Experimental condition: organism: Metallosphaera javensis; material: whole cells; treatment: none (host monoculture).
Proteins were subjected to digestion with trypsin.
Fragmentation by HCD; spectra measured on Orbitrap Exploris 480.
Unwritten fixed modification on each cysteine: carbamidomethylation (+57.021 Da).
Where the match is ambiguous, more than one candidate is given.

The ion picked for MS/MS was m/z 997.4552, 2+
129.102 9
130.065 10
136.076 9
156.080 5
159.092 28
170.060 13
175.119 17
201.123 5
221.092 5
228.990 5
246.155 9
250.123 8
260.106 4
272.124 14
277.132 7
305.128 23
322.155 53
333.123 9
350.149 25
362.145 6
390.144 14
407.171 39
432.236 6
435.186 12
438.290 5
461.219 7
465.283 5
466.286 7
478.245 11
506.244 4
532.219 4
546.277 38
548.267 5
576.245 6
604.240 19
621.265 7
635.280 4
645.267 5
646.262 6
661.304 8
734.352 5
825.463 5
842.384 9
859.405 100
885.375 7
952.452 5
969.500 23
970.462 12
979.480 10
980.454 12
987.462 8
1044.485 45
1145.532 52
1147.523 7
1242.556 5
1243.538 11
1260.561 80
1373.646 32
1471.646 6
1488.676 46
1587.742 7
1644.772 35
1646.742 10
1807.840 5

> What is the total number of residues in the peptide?
The peptide is 17 residues long.

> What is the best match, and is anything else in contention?
WYGVDLN(deam)TGQPTDNWAR 99%

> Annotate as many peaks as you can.
136.076 is imm. Y, 159.092 is imm. W, 175.119 is y(1), 221.092 is internal YG, 246.155 is y(2), 272.124 is internal GVD, 322.155 is a(2), 350.149 is b(2), 407.171 is b(3), 432.236 is y(3), 435.186 is internal YGVD, 478.245 is a(4), 506.244 is b(4), 546.277 is y(4), 621.265 is b(5), 661.304 is y(5), 734.352 is b(6), 842.384 is y(7)-NH3, 859.405 is y(7), 987.462 is y(8), 1044.485 is y(9), 1145.532 is y(10), 1242.556 is y(11)-H2O, 1243.538 is y(11)-NH3, 1260.561 is y(11), 1373.646 is y(12), 1471.646 is y(13)-NH3, 1488.676 is y(13), 1587.742 is y(14), 1644.772 is y(15), 1807.840 is y(16)

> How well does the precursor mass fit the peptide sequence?
Referenced to the computed m/z of 997.4556, the error is -0.4 ppm.

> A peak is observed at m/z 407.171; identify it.
m/z 407.171 represents b(3), namely the first 3 residues (WYG), charge 1+.

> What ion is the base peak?
The annotation at m/z 859.405 is y(7), which stands for the last 7 residues (PTDNWAR), charge 1+.

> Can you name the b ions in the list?
b2, b3, b4, b5 and b6.